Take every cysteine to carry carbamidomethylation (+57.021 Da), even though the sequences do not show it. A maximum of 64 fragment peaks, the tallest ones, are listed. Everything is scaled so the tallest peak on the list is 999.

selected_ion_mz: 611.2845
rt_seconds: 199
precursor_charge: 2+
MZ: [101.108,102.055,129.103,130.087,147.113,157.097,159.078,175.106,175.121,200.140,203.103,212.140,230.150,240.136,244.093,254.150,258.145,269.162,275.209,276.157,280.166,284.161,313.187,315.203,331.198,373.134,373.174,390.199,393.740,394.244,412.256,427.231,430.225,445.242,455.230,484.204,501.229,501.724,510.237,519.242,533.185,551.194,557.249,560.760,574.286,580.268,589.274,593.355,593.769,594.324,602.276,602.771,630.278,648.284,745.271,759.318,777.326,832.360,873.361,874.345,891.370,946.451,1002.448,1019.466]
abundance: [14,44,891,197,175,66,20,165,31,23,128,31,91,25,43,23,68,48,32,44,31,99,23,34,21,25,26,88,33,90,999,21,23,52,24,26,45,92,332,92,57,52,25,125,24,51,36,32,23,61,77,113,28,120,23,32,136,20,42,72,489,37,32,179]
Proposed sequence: TTKNEEENEK
Chance of being right: 99%
Formula: C48H80N14O23; Calculated mass: 1220.5521 Da; Precursor mass error: +1.9 ppm; Explained intensity: 67%; Bond coverage: 9 of 9; Protein's organism: Homo sapiens; Neutral mass: 1220.554 Da
Peak identities: y1 = 147.113, y2 = 276.157, y3 = 390.199, y4 = 519.242, y5 = 648.284, y6 = 777.326, y7 = 891.370, y8 = 1019.466, y8 2+ = 510.237, y9 2+ = 560.760, b2 = 203.103, b3 = 331.198, b4 = 445.242, b5 = 574.286, y1-H2O = 129.103, y1-NH3 = 130.087, y2-H2O = 258.145, y3-NH3 = 373.174, y4-H2O = 501.229, y5-H2O = 630.278, y6-H2O = 759.318, y7-H2O = 873.361, y7-NH3 = 874.345, y8-NH3 = 1002.448, y8-NH3 2+ = 501.724, b3-H2O = 313.187, b4-H2O = 427.231, a2 = 175.106, p-H2O 2+ = 602.276, p-NH3 2+ = 602.771, int(TK-H2O) = 212.140, int(TK) = 230.150, int(NE) = 244.093, int(NEE) = 373.134, imm. K = 101.108, imm. E = 102.055

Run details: The sample was sourced from Homo sapiens. The proteins had been digested by trypsin. The method of fragmentation was HCD.